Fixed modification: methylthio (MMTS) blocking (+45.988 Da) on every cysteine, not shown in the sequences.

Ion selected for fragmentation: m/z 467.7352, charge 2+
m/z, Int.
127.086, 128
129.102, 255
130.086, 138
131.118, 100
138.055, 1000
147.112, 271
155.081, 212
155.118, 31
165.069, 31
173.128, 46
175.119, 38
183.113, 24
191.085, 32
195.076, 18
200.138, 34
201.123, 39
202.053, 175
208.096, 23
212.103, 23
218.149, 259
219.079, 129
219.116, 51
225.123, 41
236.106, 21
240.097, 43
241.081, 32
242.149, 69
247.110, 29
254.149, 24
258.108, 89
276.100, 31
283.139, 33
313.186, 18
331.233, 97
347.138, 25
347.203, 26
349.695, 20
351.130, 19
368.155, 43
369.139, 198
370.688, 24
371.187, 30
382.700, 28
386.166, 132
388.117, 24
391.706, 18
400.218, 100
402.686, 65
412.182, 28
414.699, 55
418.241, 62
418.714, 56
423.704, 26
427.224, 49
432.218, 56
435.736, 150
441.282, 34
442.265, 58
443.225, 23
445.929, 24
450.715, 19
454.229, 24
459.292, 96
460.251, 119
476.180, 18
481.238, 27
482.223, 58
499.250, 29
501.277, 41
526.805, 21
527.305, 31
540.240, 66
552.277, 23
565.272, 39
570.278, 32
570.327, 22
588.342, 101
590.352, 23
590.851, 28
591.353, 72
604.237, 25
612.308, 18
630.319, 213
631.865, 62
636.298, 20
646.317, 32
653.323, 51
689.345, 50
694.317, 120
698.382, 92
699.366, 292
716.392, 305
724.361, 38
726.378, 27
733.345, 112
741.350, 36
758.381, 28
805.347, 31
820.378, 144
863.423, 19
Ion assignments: 129.102 y1-H2O, 130.086 y1-NH3, 147.112 y1, 155.081 b2-CH4SO, 191.085 a2, 200.138 y2-H2O, 201.123 y2-NH3, 218.149 y2, 219.079 b2, 283.139 b3-CH4SO, 313.186 int(QLA), 331.233 y3, 347.138 b3, 349.695 y6-H2O++, 368.155 int(QEQ-H2O), 386.166 int(QEQ), 400.218 y7-CH4SO++, 412.182 b4-CH4SO, 423.704 y7-NH3++, 432.218 y7++, 435.736 precursor-CH4SO++, 441.282 y4-H2O, 442.265 y4-NH3, 459.292 y4, 476.180 b4, 499.250 int(QEQL), 540.240 b5-CH4SO, 570.327 y5-H2O, 604.237 b5, 653.323 b6-CH4SO, 698.382 y6-H2O, 699.366 y6-NH3, 716.392 y6, 724.361 b7-CH4SO, 863.423 y7
Candidates, best first:
1. AM(+15.99)QEQLAK (confidence 0.99)
Modifications: oxidation on M2
Calculated mass: 933.4590 Da
Share of listed intensity explained: 43%
Cleavages seen: 7 of 7
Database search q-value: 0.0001

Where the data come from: Sample from Marchantia polymorpha. The protease used was trypsin. Mass spectrometer: Orbitrap Exploris 480. Fragmentation method: HCD.